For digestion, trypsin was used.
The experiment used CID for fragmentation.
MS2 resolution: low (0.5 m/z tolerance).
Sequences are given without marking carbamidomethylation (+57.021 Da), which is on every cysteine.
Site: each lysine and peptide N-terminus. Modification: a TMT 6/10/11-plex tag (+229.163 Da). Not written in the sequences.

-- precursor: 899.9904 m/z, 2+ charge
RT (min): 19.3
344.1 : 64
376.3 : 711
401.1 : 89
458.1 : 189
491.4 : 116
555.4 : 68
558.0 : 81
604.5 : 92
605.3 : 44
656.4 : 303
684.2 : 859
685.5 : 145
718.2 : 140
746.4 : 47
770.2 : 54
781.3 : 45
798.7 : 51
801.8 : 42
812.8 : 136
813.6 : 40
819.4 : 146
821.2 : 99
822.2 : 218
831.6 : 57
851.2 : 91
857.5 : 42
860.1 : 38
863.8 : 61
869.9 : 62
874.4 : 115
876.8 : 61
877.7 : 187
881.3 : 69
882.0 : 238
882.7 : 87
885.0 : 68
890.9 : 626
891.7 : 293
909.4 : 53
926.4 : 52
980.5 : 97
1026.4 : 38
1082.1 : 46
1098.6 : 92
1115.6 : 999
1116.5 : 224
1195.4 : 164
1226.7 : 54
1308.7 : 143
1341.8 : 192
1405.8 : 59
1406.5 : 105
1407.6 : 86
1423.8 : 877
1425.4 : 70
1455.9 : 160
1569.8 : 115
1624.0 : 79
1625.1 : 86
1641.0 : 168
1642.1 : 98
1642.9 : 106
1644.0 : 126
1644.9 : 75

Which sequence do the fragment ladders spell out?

For precursor m/z 899.9904 and charge 2+: neutral mass 1797.966 Da.

y series, C-terminal end first, starting from the mass of water plus a proton (19.018):
y1 376.3: +357.3 = K(+229.16)
y2 491.4: +115.1 = D
y3 604.5: +113.1 = L/I
y4 718.2: +113.7 = N
y5 819.4: +101.2 = T
y? 1115.6: +296.2 = a gap that this step does not resolve
y? 1341.8: +226.2 = a gap that may be E + P, or L/I + L/I (this step gives no order)
y? 1455.9: +114.1 = maybe N, or G + G
From the end of the y ladder to the whole peptide (MH+): 343.1 = N with the terminal +229.16

The b ladder begins at 1.007 (a proton) and is read from the N-terminus:
b1 344.1: +343.1 = N with the terminal +229.16
b2 401.1: +57.0 = G
b3 458.1: +57.0 = G
b4 555.4: +97.3 = P
b5 684.2: +128.8 = E
b6 781.3: +97.1 = P
b7 909.4: +128.1 = Q
b8 980.5: +71.1 = A
b? 1308.7: +328.2 = a gap that this step does not resolve
b? 1423.8: +115.1 = D
Remainder from the last b ion to MH+ minus water: 357.2 = K(+229.16)

NGGPEPQATNIDK, calculated mass 1797.963 Da, is the peptide that was matched. Telling L from I takes more than these masses.

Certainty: 99%
Peak labels:
376.3 y1
491.4 y2
604.5 y3
718.2 y4
819.4 y5
1115.6 y8
1341.8 y10
1455.9 y12
344.1 b1
401.1 b2
458.1 b3
555.4 b4
684.2 b5
781.3 b6
909.4 b7
980.5 b8
1308.7 b11
1423.8 b12
1098.6 y8-NH3
1226.7 y9-H2O
1405.8 b12-H2O
656.4 a5
890.9 precursor-H2O 2+
605.3 y3 isotope
1116.5 y8 isotope